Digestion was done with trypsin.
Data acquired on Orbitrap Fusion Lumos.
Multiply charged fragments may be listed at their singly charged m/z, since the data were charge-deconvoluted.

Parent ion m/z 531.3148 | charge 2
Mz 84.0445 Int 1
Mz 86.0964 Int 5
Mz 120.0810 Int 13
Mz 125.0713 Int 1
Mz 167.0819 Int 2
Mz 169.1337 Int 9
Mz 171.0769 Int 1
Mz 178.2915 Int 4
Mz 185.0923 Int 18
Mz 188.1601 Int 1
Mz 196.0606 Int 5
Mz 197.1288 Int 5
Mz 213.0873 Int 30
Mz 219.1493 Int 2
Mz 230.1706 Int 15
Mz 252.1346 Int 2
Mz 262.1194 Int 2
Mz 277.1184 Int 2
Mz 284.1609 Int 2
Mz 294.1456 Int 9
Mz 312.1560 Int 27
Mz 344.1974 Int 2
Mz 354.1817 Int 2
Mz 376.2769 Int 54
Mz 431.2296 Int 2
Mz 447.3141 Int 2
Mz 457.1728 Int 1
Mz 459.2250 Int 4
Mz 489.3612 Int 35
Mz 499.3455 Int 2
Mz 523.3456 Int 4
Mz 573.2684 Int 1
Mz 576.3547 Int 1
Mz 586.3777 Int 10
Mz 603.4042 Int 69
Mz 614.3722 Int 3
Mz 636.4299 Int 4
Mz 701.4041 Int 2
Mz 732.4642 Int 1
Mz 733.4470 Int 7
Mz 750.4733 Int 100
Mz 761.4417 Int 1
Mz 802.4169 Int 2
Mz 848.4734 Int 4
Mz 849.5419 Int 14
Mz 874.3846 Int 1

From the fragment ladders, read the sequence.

Given a precursor m/z of 531.3148 and a charge of 2+, the neutral mass equals 1060.615 Da.

y series | from C-terminus | start H2O + H+ (19.018):
y1 376.2769: +357.2591 = K(+229.16)
y2 489.3612: +113.0843 = L/I
y3 603.4042: +114.0430 = N
y4 750.4733: +147.0691 = F
y5 849.5419: +99.0686 = V
Subtract the last y ion from the whole peptide (MH+): 212.08 = a gap that could be D + P

b series read N-terminus first; origin at a proton (1.007):
b2 213.0873: +212.0800 = a gap that could be D + P
b3 312.1560: +99.0687 = V
b4 459.2250: +147.0690 = F
b5 573.2684: +114.0434 = N
Difference between MH+ less water and the last b ion: 470.34 = a gap that could be K(+229.16) + L/I

Reading, N- to C-terminus: [212.0800]VFNLK[TMT6plex] (unresolved stretches are given as masses). Each L may be isoleucine.

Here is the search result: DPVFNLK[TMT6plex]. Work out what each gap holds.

DP weighs 212.080, for the gap of 212.0800.
Peptide mass: 1060.612 Da (calculated).

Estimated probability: 98%
Annotation: y1 at 376.2769 | y2 at 489.3612 | y3 at 603.4042 | y4 at 750.4733 | y5 at 849.5419 | b2 at 213.0873 | b3 at 312.1560 | b4 at 459.2250 | b5 at 573.2684 | y3-NH3 at 586.3777 | y4-H2O at 732.4642 | y4-NH3 at 733.4470 | b3-H2O at 294.1456 | a2 at 185.0923 | a3 at 284.1609 | a4 at 431.2296 | internal-PV-CO at 169.1337 | internal-PV at 197.1288 | internal-FN at 262.1194 | internal-PVF at 344.1974 | immonium L/I at 86.0964 | immonium F at 120.0810 | tag ion at 230.1706